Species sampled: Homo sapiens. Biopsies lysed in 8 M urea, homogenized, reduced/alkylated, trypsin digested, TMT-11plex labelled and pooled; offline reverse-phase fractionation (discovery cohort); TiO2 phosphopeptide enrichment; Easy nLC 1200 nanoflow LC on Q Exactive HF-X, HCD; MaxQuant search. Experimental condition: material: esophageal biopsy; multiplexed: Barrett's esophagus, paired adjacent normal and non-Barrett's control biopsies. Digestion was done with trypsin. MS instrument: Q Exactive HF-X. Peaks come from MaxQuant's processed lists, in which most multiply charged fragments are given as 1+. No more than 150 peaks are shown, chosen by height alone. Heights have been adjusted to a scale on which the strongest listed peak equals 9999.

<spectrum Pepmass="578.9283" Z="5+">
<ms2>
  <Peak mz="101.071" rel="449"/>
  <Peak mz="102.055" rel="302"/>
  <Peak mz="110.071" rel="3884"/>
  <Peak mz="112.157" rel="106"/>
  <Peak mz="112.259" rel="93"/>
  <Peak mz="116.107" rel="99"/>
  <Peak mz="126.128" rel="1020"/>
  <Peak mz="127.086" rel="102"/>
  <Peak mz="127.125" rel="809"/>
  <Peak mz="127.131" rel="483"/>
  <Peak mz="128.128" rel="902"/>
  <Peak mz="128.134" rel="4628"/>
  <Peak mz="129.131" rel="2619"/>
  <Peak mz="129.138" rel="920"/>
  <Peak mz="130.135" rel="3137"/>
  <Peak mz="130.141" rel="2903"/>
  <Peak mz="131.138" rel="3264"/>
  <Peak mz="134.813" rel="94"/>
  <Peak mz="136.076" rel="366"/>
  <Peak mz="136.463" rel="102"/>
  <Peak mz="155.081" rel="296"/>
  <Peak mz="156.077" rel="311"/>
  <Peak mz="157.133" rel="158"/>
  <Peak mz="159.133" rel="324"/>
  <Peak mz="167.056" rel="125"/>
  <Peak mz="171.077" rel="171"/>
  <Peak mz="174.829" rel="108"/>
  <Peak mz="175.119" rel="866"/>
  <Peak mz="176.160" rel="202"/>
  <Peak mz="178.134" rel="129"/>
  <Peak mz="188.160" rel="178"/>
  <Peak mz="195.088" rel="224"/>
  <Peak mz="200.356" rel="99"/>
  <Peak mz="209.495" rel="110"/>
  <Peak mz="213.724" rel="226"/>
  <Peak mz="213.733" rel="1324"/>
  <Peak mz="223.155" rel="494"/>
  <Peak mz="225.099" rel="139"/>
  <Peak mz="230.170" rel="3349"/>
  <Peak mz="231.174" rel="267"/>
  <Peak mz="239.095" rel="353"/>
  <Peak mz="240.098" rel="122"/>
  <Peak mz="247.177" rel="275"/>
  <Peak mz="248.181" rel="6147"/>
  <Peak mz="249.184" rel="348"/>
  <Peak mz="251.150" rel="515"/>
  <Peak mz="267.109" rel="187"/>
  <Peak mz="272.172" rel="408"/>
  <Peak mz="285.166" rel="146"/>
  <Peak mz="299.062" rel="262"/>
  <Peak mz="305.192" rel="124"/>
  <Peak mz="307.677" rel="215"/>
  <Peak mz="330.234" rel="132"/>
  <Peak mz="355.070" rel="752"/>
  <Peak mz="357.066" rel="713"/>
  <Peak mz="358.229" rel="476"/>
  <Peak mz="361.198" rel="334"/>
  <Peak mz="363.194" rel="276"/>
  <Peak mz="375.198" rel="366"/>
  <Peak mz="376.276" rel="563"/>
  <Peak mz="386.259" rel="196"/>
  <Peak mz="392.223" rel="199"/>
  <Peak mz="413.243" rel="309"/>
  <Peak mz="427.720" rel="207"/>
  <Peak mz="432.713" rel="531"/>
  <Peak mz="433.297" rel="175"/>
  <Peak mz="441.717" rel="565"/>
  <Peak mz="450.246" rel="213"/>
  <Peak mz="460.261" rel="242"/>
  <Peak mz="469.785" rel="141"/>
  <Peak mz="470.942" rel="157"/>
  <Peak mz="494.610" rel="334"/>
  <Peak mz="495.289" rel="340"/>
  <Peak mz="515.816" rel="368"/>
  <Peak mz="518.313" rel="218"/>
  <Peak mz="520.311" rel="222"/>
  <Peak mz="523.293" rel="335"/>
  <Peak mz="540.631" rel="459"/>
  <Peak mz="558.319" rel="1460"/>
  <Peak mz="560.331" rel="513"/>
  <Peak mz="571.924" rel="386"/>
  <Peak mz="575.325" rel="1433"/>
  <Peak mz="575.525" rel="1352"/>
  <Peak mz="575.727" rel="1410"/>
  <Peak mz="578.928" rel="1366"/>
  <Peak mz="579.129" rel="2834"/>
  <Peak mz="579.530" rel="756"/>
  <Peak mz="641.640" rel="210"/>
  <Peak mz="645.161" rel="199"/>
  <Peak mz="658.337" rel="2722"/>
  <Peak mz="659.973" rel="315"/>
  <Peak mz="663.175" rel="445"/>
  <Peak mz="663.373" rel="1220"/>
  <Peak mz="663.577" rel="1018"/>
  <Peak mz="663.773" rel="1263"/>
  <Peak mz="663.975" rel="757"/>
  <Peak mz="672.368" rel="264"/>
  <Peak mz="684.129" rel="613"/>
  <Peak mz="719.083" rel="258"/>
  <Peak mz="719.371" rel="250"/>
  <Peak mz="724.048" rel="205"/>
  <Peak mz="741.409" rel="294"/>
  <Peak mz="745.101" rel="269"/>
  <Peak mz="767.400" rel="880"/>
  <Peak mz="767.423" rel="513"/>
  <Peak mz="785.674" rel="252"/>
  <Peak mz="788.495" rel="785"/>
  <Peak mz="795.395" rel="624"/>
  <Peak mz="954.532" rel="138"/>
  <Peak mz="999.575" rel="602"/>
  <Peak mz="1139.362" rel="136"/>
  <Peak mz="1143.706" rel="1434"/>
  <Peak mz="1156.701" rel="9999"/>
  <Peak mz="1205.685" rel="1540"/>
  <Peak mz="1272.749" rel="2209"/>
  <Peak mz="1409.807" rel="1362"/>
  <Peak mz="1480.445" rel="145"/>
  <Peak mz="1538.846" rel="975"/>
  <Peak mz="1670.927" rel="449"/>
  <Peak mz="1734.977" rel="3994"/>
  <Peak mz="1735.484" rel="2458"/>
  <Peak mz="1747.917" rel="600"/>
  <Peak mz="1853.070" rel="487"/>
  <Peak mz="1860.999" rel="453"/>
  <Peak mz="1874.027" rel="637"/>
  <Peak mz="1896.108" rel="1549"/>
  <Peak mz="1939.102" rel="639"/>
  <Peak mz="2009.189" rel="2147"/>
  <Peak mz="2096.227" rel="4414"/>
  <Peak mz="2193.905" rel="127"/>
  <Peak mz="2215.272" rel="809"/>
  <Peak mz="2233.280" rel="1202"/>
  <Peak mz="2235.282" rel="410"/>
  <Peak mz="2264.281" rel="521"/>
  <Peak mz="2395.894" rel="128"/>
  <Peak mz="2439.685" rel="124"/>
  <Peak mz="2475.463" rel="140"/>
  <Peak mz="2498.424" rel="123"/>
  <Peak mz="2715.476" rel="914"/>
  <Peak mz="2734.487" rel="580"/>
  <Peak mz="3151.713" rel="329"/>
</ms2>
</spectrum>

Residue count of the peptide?
18 amino acid residues.

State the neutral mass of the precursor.
The neutral mass is 2889.605 Da, from (m/z − 1.00728) × 5.

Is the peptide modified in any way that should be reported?
Yes, it bears a TMT 6/10/11-plex tag on the N-terminus, a TMT 6/10/11-plex tag on K8 and a TMT 6/10/11-plex tag on K17.

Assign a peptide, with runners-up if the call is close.
  (tmt)-QQGDHSLK(tmt)EHELLEQQK(tmt)R, probability 99%

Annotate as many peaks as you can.
101.071 [Imm-Q], 102.055 [Imm-E], 110.071 [Imm-H], 126.128 [reporter ion], 127.125 [reporter ion], 127.131 [reporter ion], 128.128 [reporter ion], 128.134 [reporter ion], 129.131 [reporter ion], 129.138 [reporter ion], 130.135 [reporter ion], 130.141 [reporter ion], 131.138 [reporter ion], 175.119 [y1], 230.170 [tag ion], 231.174 [tag ion 13C], 330.234 [a1], 358.229 [b1], 432.713 [b6-H2O(2+)], 441.717 [b6(2+)], 494.610 [b9(3+)], 515.816 [y6(2+)], 575.325 [precursor-H2O(5+)], 575.525 [precursor-NH3(5+)], 575.727 [precursor-NH3(5+) 13C], 578.928 [precursor(5+)], 579.129 [precursor(5+) 13C], 658.337 [b4], 741.409 [b9(2+)], 745.101 [y14(3+)], 767.400 [a5], 788.495 [y4], 795.395 [b5], 1143.706 [y7], 1272.749 [y8], 1409.807 [y9], 1538.846 [y10], 1747.917 [b11], 1860.999 [b12], 1896.108 [y11], 2009.189 [y12], 2096.227 [y13], 2215.272 [y14-H2O], 2233.280 [y14]

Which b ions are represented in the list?
b1, b4, b5, b6, b9, b11 and b12.